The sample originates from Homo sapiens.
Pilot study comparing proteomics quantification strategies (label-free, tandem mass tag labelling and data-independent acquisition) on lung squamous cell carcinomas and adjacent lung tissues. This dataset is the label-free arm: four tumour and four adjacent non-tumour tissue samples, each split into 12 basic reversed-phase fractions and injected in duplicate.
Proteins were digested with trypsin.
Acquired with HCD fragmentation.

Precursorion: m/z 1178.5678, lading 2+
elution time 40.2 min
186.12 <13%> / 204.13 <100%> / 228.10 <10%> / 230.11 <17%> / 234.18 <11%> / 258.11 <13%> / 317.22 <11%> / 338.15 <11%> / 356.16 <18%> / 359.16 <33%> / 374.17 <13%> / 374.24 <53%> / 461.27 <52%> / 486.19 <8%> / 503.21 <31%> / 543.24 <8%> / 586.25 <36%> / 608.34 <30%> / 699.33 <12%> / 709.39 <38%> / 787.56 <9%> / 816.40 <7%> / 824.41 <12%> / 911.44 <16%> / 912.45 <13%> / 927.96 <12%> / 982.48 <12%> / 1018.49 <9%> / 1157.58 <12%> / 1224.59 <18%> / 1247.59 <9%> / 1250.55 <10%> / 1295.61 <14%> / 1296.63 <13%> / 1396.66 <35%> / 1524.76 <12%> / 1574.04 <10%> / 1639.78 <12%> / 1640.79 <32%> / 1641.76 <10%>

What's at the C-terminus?
Lysine, K.

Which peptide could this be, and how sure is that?
1. [Carbamyl]-TTQETIDKTANQASDTFSGIGK (high, 99%)

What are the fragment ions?
y2-H2O	186.12
y2	204.13
b2-H2O	228.10
int(TQ)	230.11
int(QE)	258.11
y3	317.22
b3-H2O	356.16
int(TQE)	359.16
b3	374.17
y4	374.24
y5	461.27
b4-NH3	486.19
b4	503.21
b5-H2O	586.25
y6	608.34
b6-H2O	699.33
y7	709.39
y8	824.41
y9	911.44
y10	982.48
y12	1224.59
y13	1295.61
y14	1396.66
y15	1524.76
y16	1639.78

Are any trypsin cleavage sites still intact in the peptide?
After K8; 1 in total.

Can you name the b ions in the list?
b3 and b4.

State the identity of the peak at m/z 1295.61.
The ion y13 accounts for m/z 1295.61: the last 13 residues (ANQASDTFSGIGK), charge 1+.

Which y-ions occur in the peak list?
y2, y3, y4, y5, y6, y7, y8, y9, y10, y12, y13, y14, y15 and y16.